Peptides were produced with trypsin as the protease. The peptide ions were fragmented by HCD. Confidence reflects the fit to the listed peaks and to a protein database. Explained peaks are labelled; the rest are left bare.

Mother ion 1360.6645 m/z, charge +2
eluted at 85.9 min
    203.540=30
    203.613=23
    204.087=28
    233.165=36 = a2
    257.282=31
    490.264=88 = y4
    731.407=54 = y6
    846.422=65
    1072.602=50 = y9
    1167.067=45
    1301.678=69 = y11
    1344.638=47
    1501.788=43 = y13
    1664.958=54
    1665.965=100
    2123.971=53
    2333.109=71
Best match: FLQPISEC[Carbamidomethyl]DESINDLIDQISIDR
How sure: highly likely
Molecular formula: C116H186N30O43S
Calculated mass: 2719.3011 Da
Precursor mass error: +4.9 ppm